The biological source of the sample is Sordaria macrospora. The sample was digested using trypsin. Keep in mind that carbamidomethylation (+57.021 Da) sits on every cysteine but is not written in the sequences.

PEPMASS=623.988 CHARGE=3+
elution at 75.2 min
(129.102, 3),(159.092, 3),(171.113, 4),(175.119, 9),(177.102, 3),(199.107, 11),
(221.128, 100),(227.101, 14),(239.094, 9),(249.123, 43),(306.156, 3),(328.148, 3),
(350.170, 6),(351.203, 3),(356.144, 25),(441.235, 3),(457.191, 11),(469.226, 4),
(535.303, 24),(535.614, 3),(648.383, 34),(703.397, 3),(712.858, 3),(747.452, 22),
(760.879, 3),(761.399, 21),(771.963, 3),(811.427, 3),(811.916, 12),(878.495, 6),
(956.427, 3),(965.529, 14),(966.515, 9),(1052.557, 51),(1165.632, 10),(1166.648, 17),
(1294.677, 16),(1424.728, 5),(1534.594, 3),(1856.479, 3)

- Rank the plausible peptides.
  TFTPEEISSMVLTKMR
Estimated probability: 99%

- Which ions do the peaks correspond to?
  - internal TP-CO, 171.113
- y1+, 175.119
- internal TP, 199.107
- a2+, 221.128
- internal PE, 227.101
- b2+, 249.123
- y2+, 306.156
- internal TPE, 328.148
- b3+, 350.170
- internal PEE, 356.144
- internal TPEE, 457.191
- internal PEEI, 469.226
- y4+, 535.303
- y5+, 648.383
- y6+, 747.452
- y14++, 811.427
- y7+, 878.495
- y8+, 965.529
- y9+, 1052.557
- y10+, 1165.632
- y11+, 1294.677